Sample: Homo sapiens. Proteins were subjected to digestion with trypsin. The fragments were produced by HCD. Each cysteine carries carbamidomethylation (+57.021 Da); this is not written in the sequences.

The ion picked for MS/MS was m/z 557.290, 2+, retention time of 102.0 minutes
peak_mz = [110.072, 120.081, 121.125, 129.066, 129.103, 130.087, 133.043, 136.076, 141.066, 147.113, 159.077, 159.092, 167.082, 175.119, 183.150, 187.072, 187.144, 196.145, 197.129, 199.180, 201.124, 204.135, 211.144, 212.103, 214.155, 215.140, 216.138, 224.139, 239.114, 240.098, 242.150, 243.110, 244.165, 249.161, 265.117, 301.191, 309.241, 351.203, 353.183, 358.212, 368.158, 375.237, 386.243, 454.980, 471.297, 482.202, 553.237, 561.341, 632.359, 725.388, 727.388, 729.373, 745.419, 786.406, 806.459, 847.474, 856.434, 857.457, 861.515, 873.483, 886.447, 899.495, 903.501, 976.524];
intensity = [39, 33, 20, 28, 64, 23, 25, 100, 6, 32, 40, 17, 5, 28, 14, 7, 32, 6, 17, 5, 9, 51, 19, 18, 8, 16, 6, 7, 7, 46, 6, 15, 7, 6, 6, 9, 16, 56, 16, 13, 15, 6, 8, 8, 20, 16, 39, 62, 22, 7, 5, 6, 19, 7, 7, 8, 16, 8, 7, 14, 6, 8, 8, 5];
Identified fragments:
129.103,y1-H2O
561.341,y5
351.203,y3
204.135,y2
240.098,b2
553.237,b5
120.081,Imm-F
147.113,y1
130.087,y1-NH3
212.103,a2
482.202,b4
368.158,b3
358.212,int PLF
857.457,y8-NH3
Peptide call: [Gln->pyro-Glu]-QQQNAPLFGK - 99%
Modified residues: cyclisation to pyroglutamate on the N-terminus | Calculated monoisotopic mass: 1112.5615 Da | Explained intensity: 39% | Bond coverage: 7 of 9 | Observed mass: 1112.565 Da | Residues whose order the peaks leave open: Q1-Q2, P6-L7